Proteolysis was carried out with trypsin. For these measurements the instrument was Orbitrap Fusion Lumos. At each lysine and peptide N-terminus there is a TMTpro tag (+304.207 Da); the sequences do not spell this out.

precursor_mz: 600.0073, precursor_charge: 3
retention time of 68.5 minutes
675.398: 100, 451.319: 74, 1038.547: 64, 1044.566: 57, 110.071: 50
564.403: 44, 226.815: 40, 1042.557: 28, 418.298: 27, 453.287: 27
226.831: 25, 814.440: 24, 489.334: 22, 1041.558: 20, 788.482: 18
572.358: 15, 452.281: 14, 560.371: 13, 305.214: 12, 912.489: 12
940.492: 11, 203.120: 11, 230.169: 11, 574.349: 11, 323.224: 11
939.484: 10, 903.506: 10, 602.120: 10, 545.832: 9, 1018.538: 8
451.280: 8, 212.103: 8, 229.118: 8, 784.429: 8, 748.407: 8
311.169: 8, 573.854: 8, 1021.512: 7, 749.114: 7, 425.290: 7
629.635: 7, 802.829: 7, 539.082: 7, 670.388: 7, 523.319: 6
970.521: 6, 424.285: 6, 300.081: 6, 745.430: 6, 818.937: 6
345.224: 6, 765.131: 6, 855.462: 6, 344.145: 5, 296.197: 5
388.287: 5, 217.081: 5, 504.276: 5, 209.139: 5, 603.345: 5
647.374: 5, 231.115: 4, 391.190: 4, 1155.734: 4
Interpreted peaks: 451.32 -> y1, 564.40 -> y2, 418.30 -> b1, 489.33 -> b2, 560.37 -> b3, 675.40 -> b4, 788.48 -> b5, 903.51 -> b6, 1018.54 -> b7, 344.15 -> int DID, 305.21 -> tag ion
Call: IAADIDDSELK (0.99)
Mods: only the fixed ones; Elemental formula: C66[13C]14H134N14[15N]4O27; Monoisotopic mass: 1797.0017 Da; Mass error: -0.9 ppm; Explained intensity: 33%; Bond coverage: 9 of 10; Observed mass: 1797.000 Da; Order taken from the database: S8-E9